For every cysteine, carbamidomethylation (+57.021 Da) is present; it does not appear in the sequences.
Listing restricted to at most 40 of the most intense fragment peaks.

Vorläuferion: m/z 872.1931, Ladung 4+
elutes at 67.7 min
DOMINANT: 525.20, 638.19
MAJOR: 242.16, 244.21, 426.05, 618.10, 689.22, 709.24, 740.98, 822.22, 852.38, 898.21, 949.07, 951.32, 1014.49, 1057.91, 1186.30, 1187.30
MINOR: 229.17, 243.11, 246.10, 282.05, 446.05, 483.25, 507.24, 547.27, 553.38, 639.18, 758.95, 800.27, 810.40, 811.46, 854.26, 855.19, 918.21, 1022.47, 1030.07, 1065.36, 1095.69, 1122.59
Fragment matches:
553.38  y4
810.40  y7 +GTV
1022.47  y9 +VI
898.21  y15^2
1014.49  y17^2 +MT
1057.91  y18^2 +S
1186.30  y21^2 +GAE
1030.07  y27^3
282.05  b3-H2O
ID: TTPVLM(ox)LDDIGAESMTSWVRDEVIGTVLQHR
Chance of being right: 80%
Could also be: TTPVLMLDDIGAESM(ox)TSWVRDEVIGTVLQHR [10%]
The fragments leave the site open.
From protein: Replicative helicase loader DnaI (dnaI, P06567)
Measured neutral mass: 3484.743 Da

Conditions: Biological source: Bacillus subtilis subsp. subtilis NCIB 3610 = ATCC 6051 = DSM 10. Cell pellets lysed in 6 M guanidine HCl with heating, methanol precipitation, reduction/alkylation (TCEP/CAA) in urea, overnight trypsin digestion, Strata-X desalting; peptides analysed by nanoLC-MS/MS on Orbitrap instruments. Conditions of this sample: strain: NCIB 3610; material: pellicle biofilm cells; time: 28 h. Digestion enzyme: trypsin. Fragmentation method: HCD. Expect fragment mass errors of up to 0.5 m/z.